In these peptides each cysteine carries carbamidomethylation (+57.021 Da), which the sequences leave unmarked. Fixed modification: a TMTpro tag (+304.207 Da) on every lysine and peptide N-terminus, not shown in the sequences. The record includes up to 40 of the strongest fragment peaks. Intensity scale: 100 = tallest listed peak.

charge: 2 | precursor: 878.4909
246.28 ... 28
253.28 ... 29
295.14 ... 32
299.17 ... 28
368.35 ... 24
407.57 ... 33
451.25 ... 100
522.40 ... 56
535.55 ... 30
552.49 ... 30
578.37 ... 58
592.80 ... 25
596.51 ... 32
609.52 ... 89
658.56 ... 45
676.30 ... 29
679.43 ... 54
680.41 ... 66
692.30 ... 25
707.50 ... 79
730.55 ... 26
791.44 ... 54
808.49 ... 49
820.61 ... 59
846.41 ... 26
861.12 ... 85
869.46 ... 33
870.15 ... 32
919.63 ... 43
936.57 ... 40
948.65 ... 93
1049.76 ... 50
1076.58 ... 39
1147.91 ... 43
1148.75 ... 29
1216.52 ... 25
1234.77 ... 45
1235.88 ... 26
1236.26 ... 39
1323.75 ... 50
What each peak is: 451.25 -> y(1) +K, 522.40 -> y(2) +A, 609.52 -> y(3) +S, 680.41 -> y(4) +A, 808.49 -> y(5) +Q, 936.57 -> y(6) +Q, 1049.76 -> y(7) +L, 578.37 -> b(3) +SEG, 707.50 -> b(4) +E, 820.61 -> b(5) +L, 948.65 -> b(6) +Q, 1076.58 -> b(7) +Q, 1234.77 -> b(9) +AS, 1216.52 -> b(9)-H2O, 869.46 -> p-H2O++
Plausible peptides:
- SEGELQQASAK	99%
Formula: C62[13C]14H128N16[15N]4O26
Calculated monoisotopic mass: 1754.9660 Da
Mass error: +0.7 ppm
Explained intensity: 50%
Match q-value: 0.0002
Source protein: Golgin subfamily A member 4 (GOLGA4, Q13439)
Location: 789-799
Organism: Homo sapiens
Precursor neutral mass: 1754.967 Da
Stretches of unproven order: S1-G3

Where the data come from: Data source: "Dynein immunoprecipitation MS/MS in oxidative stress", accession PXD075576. Species of origin: Homo sapiens. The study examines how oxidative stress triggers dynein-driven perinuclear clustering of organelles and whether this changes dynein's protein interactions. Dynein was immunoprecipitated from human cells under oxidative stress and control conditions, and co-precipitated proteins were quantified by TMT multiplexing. Cleaved with trypsin. Which instrument and fragmentation? Orbitrap Eclipse and HCD. Fragments were measured at unit resolution, so match them within 0.5 m/z.